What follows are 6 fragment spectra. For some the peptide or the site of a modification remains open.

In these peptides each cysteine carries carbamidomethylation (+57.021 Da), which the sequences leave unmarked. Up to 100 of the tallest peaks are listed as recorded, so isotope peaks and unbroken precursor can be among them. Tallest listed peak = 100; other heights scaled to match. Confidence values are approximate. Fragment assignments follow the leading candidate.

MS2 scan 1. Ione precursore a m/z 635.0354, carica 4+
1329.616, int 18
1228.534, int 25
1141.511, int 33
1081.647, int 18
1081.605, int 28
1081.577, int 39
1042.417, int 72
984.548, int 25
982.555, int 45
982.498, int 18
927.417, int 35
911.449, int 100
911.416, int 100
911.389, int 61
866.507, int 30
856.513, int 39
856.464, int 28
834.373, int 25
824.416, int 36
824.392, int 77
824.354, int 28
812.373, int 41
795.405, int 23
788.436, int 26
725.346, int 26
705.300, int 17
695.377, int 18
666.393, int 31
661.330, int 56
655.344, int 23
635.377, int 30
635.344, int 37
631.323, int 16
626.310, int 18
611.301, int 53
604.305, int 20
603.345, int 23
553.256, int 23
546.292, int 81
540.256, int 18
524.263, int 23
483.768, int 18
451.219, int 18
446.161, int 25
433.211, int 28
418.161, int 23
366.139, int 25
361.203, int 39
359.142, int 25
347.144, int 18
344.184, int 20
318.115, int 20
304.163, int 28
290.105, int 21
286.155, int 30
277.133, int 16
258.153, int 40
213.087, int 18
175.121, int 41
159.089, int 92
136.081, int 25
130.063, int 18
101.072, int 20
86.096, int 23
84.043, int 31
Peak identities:
- y1 +R, 175.121
- y2 +W, 361.203
- y3 +Y, 524.263
- y4 +S, 611.301
- y5 +N, 725.346
- y6 +S, 812.373
- y7 +D, 927.417
- y8 +D, 1042.417
- y9 +V, 1141.511
- y10 +S, 1228.534
- y11 +T, 1329.616
- y2-NH3, 344.184
- y15-H2O^2, 834.373
- b4-H2O, 347.144
- a1, 136.081
- internal-VTG, 258.153
- imm. Q-NH3, 84.043
- imm. Q, 101.072
- imm. W, 159.089
Matches: {"YGSGSGQQSVTGVTSVDDSNSYWR": "strong"}
Calculated mass: 2536.1102 Da; Error: +0.9 ppm; Precursor neutral mass: 2536.112 Da

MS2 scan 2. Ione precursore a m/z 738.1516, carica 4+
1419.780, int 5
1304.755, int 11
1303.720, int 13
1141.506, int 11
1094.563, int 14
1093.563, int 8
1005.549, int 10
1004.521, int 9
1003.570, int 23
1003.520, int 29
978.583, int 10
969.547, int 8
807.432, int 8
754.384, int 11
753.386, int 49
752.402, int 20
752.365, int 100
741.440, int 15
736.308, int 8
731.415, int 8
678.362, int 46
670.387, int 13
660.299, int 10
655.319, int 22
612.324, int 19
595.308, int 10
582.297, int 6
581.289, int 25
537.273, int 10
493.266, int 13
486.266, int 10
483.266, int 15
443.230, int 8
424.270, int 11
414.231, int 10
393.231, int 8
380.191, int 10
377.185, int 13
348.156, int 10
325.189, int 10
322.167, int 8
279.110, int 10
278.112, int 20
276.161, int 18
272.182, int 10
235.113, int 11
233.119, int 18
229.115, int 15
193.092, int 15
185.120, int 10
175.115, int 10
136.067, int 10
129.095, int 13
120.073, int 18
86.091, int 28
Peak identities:
- y1 +R, 175.115
- y2 +T, 276.161
- y5 +YSE, 655.319
- y6 +P, 752.365
- y9 +DLL, 1093.563
- y11 +PL, 1303.720
- b7, 670.387
- b8 +A, 741.440
- b10 +LD, 969.547
- y10-NH3^2, 595.308
- b4-H2O, 325.189
- b5-H2O, 424.270
- internal-PYS, 348.156
Matches: {"LAASVLDALDPPGPTLDPLDLLPYSETR": "strong"}
Calculated mass: 2948.5383 Da; Error: +13.2 ppm; Precursor neutral mass: 2948.577 Da

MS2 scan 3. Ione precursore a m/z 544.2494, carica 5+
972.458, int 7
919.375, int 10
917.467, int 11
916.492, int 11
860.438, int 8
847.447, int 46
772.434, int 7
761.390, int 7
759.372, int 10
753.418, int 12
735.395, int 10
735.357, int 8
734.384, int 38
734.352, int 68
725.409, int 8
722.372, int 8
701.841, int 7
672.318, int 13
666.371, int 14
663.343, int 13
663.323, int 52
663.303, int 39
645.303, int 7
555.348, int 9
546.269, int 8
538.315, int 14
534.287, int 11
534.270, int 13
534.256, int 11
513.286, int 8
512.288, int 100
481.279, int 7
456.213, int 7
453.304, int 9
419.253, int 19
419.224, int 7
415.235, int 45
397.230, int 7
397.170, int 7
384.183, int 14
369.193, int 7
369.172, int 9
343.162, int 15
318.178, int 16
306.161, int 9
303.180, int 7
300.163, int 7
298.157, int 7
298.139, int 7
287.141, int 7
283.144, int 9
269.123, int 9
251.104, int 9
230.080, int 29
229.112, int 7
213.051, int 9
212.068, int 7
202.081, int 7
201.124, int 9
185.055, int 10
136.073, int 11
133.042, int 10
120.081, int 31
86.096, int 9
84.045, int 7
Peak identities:
- y4, 318.178
- y5 +P, 415.235
- y6 +P, 512.288
- y7 +C, 672.318
- y8 +S, 759.372
- y9 +C, 919.375
- b5, 481.279
- b6 +G, 538.315
- b7 +Q, 666.371
- b8 +S, 753.418
- b9 +Y, 916.492
- a5, 453.304
- a8, 725.409
- internal-PGGG, 269.123
- imm. E-H2O, 84.045
- imm. F, 120.081
- imm. C(cam), 133.042
- imm. Y, 136.073
- y6 isotope, 513.286
Matches: {"GRVPAGQSYFVDFGSTECSCPPGGGK": "strong"}
Calculated mass: 2716.2010 Da; Error: +3.5 ppm; Precursor neutral mass: 2716.211 Da

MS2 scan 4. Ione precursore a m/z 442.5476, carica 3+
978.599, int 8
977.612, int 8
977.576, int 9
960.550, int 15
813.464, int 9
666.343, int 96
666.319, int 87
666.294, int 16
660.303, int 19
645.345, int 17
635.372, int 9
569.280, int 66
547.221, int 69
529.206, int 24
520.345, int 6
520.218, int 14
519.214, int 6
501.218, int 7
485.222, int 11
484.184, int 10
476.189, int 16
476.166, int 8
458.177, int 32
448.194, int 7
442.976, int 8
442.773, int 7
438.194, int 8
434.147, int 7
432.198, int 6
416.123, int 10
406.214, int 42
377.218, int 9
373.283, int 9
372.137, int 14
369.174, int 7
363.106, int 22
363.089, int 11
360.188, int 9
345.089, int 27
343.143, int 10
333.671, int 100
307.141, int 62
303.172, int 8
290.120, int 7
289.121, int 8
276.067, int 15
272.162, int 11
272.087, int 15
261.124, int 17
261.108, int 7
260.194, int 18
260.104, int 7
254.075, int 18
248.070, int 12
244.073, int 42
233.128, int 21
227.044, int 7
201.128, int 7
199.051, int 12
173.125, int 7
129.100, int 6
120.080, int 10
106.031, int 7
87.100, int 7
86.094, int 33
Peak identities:
- y2 +CK, 307.141
- y3 +V, 406.214
- y4 +Y, 569.280
- y5 +P, 666.319
- y5^2, 333.671
- b2 +DC, 276.067
- b3 +S, 363.089
- b4 +I, 476.189
- b5 +A, 547.221
- b6 +L, 660.303
- y1-H2O, 129.100
- y2-NH3, 290.120
- b3-H2O, 345.089
- b4-H2O, 458.177
- b5-H2O, 529.206
- a2, 248.070
- a4, 448.194
- internal-SI, 201.128
- internal-PY-CO, 233.128
- internal-VC, 260.104
- internal-PY, 261.124
- internal-SIA, 272.162
- internal-PYV, 360.188
- internal-CSIA, 432.198
- internal-PYVC, 520.218
- imm. L/I, 86.094
Matches: {"DCSIALPYVCK": "very strong"}
Calculated mass: 1324.6155 Da; Error: +4.1 ppm; Precursor neutral mass: 1324.621 Da

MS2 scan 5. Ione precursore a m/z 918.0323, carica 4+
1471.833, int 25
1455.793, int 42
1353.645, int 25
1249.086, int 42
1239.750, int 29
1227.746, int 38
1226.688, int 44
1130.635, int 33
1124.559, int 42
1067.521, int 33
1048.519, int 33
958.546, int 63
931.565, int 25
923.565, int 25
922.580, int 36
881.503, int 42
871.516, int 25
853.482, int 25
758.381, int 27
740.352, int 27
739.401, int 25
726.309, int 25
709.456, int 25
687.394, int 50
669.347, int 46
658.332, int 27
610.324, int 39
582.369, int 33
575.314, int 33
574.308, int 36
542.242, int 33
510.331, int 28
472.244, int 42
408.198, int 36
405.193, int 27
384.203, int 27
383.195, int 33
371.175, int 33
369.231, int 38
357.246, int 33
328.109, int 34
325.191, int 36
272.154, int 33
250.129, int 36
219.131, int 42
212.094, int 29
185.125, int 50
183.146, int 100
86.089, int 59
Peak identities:
- y3 +PIK, 357.246
- y5 +GC, 574.308
- y6 +L, 687.394
- y8 +AL, 871.516
- y9 +S, 958.546
- y12 +PGN, 1226.688
Matches: {"ALLAATGPNLPSVLTSPLGTQLVLDPGNSALLGCPIK": "weak"}
Precursor neutral mass: 3668.100 Da

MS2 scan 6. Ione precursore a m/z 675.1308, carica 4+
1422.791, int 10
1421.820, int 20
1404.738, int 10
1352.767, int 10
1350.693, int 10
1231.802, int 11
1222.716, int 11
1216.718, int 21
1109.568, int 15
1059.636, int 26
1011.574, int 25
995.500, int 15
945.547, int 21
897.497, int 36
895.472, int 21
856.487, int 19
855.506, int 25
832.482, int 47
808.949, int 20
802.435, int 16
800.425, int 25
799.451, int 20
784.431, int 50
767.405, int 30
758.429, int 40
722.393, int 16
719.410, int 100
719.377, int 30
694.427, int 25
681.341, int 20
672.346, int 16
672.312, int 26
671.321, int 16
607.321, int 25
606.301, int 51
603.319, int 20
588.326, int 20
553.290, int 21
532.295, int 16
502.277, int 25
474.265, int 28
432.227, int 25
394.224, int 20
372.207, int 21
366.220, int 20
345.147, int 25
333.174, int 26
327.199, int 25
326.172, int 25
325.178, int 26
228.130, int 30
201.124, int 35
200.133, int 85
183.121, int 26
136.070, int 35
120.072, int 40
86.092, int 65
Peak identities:
- y3 +ASR, 333.174
- y5 +CL, 606.301
- y6 +L, 719.377
- y7 +L, 832.482
- y8 +L, 945.547
- y9 +N, 1059.636
- y12 +GAY, 1350.693
- b2 +NI, 228.130
- b3 +V, 327.199
- b4 +F, 474.265
- b7 +GIN, 758.429
- b8 +P, 855.506
- b10 +GV, 1011.574
- b15, 1404.738
- y10-NH3^2, 603.319
- y15-H2O^2, 799.451
- b9-NH3, 895.472
- a2, 200.133
- internal-INP, 325.178
- internal-FGIN, 432.227
Matches: {"NIVFGINPGVAPPAGAYNLLLCLASR": "very strong"}
Calculated mass: 2696.4472 Da; Error: +17.4 ppm; Precursor neutral mass: 2696.494 Da

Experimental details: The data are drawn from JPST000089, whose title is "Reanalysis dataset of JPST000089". organism=Homo sapiens. Peptides were identified with three search engines combined by a search-engine-independent score at 1% false discovery rate. Runs appear to be repeated analyses of one cell line without experimental groups. The proteins underwent trypsin digestion. Spectra were acquired on TripleTOF 5600.